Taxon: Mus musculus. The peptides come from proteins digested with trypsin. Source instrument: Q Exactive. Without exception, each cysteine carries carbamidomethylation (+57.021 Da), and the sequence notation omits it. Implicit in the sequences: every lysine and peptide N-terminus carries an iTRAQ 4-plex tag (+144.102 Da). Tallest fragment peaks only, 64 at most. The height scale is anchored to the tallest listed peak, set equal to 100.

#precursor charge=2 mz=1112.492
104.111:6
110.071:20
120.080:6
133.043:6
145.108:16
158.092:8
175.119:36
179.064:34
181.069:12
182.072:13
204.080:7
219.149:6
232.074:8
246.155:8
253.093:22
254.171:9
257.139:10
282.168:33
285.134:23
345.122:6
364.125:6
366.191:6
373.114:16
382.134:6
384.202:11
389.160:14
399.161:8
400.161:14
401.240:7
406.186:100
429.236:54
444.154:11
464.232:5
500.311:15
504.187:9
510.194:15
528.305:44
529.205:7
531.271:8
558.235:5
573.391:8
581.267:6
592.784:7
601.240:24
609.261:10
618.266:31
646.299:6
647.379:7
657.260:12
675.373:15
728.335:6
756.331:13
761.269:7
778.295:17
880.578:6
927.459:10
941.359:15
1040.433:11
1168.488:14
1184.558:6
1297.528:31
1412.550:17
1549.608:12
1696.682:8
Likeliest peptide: HFVFHDEQVYCPDCAR [secure]
Chemical formula: C95[13C]3H138N27[15N]O28S2
Theoretical neutral mass: 2222.9748 Da
From protein: Four and a half LIM domains 4 (Fhl4, Q8CDC8)
Precursor neutral mass: 2222.969 Da
Assignments: 110.071: immonium H, 120.080: immonium F, 133.043: immonium C(cam), 145.108: cleaved tag, 158.092: y1-NH3, 175.119: y1, 204.080: internal CA-CO, 232.074: internal CA, 246.155: y2, 253.093: internal HD, 254.171: a1, 257.139: internal FH-CO, 282.168: b1, 285.134: internal FH, 364.125: internal HDE-H2O, 373.114: internal CPD, 382.134: internal HDE, 384.202: internal VFH, 389.160: y3-NH3, 400.161: internal FHD, 401.240: a2, 406.186: y3, 429.236: b2, 444.154: internal PDCA, 500.311: a3, 504.187: y4-NH3, 510.194: internal HDEQ, 528.305: b3, 529.205: internal FHDE, 531.271: internal FVFH, 592.784: b8²⁺, 601.240: y5-NH3, 618.266: y5, 647.379: a4, 675.373: b4, 761.269: y6-NH3, 778.295: y6, 927.459: b6, 941.359: y7, 1040.433: y8, 1168.488: y9, 1184.558: b8, 1297.528: y10, 1412.550: y11, 1549.608: y12, 1696.682: y13